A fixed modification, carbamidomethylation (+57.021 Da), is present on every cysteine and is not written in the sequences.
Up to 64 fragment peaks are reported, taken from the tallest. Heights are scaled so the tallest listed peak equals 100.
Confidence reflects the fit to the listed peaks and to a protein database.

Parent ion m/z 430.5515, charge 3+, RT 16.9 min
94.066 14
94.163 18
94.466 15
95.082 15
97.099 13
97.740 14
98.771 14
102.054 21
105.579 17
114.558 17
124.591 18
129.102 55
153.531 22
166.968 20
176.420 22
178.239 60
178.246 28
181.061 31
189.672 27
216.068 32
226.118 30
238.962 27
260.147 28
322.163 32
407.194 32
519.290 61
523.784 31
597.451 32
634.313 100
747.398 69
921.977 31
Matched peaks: a1 (102.054) | y1-H2O (129.102) | y4²⁺ (260.147) | y4 (519.290) | y9²⁺ (523.784) | y5 (634.313) | y6 (747.398)
Rank 1: ENGNKLDSERK
Posterior probability: 90%
Mods: none
Elemental formula: C51H88N18O21
Theoretical neutral mass: 1288.6371 Da
Error: -3.5 ppm
Share of listed intensity explained: 39%
Bonds covered: 4 of 10
Residues whose order the peaks leave open: E1-N2, G3-K5, S8-K11

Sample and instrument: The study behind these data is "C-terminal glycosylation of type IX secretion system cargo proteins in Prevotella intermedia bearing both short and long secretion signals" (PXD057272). The biological material was derived from Prevotella intermedia ATCC 25611 = DSM 20706. Conditions of this sample: strain: ATCC 25611; medium: brain-heart infusion and tryptic soy broth with hemin, vitamin K and cysteine; time: 24 h growth. Proteins were subjected to digestion with trypsin. The instrument in this experiment was Orbitrap Fusion Lumos; ions were fragmented by HCD.